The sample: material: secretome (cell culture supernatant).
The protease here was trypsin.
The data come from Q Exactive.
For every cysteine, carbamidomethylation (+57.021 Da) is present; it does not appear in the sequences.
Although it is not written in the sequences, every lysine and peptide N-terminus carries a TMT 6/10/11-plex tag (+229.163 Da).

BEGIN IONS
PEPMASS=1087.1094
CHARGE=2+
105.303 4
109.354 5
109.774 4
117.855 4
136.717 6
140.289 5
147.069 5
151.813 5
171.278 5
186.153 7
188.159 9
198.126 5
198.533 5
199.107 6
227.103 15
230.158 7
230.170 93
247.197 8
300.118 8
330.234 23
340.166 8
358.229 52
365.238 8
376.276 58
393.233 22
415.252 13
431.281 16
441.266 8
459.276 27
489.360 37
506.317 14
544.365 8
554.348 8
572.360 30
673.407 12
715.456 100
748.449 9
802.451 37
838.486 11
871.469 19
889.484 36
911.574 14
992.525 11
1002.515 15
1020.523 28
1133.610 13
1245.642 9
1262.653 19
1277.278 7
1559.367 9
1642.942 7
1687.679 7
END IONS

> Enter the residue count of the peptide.
Length: 15 residues.

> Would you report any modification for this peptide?
No reportable modification.

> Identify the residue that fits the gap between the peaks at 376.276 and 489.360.
The interval measures 113.084 and matches leucine or isoleucine (L/I), residue mass 113.084.

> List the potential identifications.
QTLTESMLEPVPELK
Match confidence: very high

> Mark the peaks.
{"y1": 376.28, "y2": 489.36, "y4": 715.46, "y6": 911.57, "b1": 358.23, "b2": 459.28, "b3": 572.36, "b4": 673.41, "b5": 802.45, "b6": 889.48, "b7": 1020.52, "b8": 1133.61, "b9": 1262.65, "b2-H2O": 441.27, "b3-H2O": 554.35, "b6-H2O": 871.47, "b7-H2O": 1002.52, "a1": 330.23, "a2": 431.28, "a3": 544.37, "a7": 992.53, "internal EP-CO": 199.11, "internal EP": 227.10, "tag ion": 230.17}

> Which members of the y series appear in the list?
y1, y2, y4 and y6.

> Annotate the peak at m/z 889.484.
It is b6 at m/z 889.484: the first 6 residues (QTLTES), charge 1+.

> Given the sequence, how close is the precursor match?
Theory gives m/z 1087.1132; the error is then -3.5 ppm.

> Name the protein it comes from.
Ubiquitin conjugation factor E4 B (UBE4B, O95155), residues 1273 to 1287.